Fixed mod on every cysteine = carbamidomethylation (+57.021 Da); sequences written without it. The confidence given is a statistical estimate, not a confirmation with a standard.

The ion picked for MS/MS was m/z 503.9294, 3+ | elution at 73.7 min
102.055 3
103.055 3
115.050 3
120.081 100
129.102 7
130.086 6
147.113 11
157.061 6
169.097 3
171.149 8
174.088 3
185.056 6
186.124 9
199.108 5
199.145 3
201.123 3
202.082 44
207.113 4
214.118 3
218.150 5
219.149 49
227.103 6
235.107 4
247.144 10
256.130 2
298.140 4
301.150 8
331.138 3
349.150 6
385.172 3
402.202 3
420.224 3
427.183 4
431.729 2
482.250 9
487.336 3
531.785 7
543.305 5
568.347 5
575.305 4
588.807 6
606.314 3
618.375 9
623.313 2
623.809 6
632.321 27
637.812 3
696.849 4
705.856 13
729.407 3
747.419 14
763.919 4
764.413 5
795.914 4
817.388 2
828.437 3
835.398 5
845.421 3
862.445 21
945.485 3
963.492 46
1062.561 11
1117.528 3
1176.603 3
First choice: VFSNVTDEMRIAK (firm, 99%)
Mods: none | Monoisotopic mass: 1508.7657 Da | Mass error: +0.4 ppm | Bonds covered: 11 of 12 | Protein match: Aldehyde dehydrogenase 1A1 (ALDH1A1, P00352) | Protein positions: 386-398 | Species: Homo sapiens | Measured neutral mass: 1508.766 Da
Peaks accounted for:
147.113	y1+
218.150	y2+
487.336	y4+
618.375	y5+
747.419	y6+
862.445	y7+
431.729	y7++
963.492	y8+
482.250	y8++
1062.561	y9+
531.785	y9++
1176.603	y10+
588.807	y10++
632.321	y11++
705.856	y12++
247.144	b2+
129.102	y1-H2O+
130.086	y1-NH3+
201.123	y2-NH3+
729.407	y6-H2O+
845.421	y7-NH3+
945.485	y8-H2O+
623.313	y11-H2O++
623.809	y11-NH3++
696.849	y12-H2O++
637.812	b11-H2O++
219.149	a2+
174.088	SN-CO internal
186.124	NV-CO internal
202.082	SN internal
207.113	FS-CO internal
214.118	NV internal
235.107	FS internal
301.150	SNV internal
331.138	FSN-H2O internal
349.150	FSN internal
102.055	imm. E
120.081	imm. F

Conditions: Biological source: Homo sapiens. Experimental condition: method: Q Exactive, LC-MS/MS. Fragmentation technique: HCD.